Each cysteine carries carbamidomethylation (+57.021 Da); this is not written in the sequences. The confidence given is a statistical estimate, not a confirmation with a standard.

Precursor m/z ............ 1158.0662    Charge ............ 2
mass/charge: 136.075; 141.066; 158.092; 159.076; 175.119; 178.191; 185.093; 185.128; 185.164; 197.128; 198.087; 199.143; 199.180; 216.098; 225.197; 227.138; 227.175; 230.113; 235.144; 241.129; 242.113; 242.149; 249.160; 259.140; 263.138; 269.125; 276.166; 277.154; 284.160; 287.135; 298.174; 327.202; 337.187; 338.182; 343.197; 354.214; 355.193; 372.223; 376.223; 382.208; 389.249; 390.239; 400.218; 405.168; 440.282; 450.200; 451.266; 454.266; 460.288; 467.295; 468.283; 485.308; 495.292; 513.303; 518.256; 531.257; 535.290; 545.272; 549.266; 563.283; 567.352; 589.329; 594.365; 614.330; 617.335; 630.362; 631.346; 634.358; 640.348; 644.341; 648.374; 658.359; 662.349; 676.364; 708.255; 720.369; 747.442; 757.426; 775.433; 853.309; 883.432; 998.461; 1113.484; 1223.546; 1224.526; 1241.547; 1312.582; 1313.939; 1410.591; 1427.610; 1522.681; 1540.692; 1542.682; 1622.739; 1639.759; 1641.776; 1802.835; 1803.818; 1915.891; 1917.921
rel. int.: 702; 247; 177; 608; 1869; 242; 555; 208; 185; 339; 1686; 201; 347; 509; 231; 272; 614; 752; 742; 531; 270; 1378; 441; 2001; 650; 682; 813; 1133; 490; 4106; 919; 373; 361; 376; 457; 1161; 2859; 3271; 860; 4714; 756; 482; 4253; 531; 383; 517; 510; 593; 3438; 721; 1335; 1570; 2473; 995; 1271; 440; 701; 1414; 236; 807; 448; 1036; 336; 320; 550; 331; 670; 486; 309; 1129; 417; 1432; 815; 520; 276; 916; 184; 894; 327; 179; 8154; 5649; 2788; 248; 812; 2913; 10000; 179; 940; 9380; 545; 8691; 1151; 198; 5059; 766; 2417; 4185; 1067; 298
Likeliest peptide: GTGALIYVIDAQDDYMEALTR - 0.99
PTMs: none
Elemental formula: C101H159N25O35S
Calculated monoisotopic mass: 2314.1151 Da
Bond coverage: 19 of 20
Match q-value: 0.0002
Measured neutral mass: 2314.118 Da
Order not fixed by the main ion series: G1-T2
Peak annotations:
136.075  immonium Y
141.066  b2-H2O
158.092  y1-NH3
159.076  b2
175.119  y1
185.128  int. AL
198.087  b3-H2O
199.180  int. LI-CO
216.098  b3
227.175  int. LI
230.113  int. TGA
235.144  int. YV-CO
242.149  int. GAL
249.160  int. IY-CO
259.140  y2-NH3
263.138  int. YV
269.125  b4-H2O
276.166  y2
277.154  int. IY
287.135  b4
343.197  int. TGAL
372.223  y3-NH3
376.223  int. IYV
382.208  b5-H2O
389.249  y3
390.239  int. LIY
400.218  b5
460.288  y4
485.308  a6
495.292  b6-H2O
513.303  b6
589.329  y5
648.374  a7
658.359  b7-H2O
676.364  b7
720.369  y6
747.442  a8
757.426  b8-H2O
775.433  b8
883.432  y7
998.461  y8
1113.484  y9
1224.526  y10-NH3
1241.547  y10
1312.582  y11
1410.591  y12-NH3
1427.610  y12
1522.681  y13-H2O
1540.692  y13
1622.739  y14-NH3
1639.759  y14
1802.835  y15
1915.891  y16

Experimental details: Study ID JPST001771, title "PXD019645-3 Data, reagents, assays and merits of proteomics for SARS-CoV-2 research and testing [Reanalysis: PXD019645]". Experimental condition: material: cells. For digestion, trypsin was used. Data acquired on Orbitrap Fusion Lumos.